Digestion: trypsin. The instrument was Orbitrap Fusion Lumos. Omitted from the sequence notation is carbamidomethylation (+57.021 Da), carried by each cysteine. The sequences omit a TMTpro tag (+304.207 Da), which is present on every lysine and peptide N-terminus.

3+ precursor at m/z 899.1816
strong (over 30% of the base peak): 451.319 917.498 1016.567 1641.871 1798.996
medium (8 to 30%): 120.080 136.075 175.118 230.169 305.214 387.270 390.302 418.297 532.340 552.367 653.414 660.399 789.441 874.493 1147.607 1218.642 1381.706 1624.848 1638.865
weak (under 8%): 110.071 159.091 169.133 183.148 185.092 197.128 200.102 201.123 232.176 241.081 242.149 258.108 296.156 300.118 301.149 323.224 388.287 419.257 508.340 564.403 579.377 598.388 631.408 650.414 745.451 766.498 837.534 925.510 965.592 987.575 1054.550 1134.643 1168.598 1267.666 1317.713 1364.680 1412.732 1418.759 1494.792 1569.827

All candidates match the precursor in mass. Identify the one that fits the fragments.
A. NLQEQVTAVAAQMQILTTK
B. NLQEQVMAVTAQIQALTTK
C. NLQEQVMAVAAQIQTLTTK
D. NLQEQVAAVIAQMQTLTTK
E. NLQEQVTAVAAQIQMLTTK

B - NLQEQVMAVTAQIQALTTK. Matched b and y ions: 10 for A, 16 for B, 13 for C, 10 for D and 11 for E.

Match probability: 0.99
Explained peaks:
1016.57: b6+
451.32: y1+
917.50: b5+
789.44: b4+
660.40: b3+
653.41: y3+
305.21: cleaved tag
1218.64: b8+
1147.61: b7+
552.37: y2+
532.34: b2+
1317.71: b9+
766.50: y4+
837.53: y5+
1418.76: b10+
965.59: y6+
301.15: internal TAQ
419.26: b1+
Probable second peptide in the scan: INVNEIFYDLVR, charge 2, m/z 900.00; its peaks: y1+ 175.12, y3+ 387.27, b3+ 631.41, b4+ 745.45, b5+ 874.49, y7+ 925.51, b6+ 987.58, y8+ 1054.55, b7+ 1134.64, y9+ 1168.60, y10+ 1267.67, y11+ 1381.71, b9+ 1412.73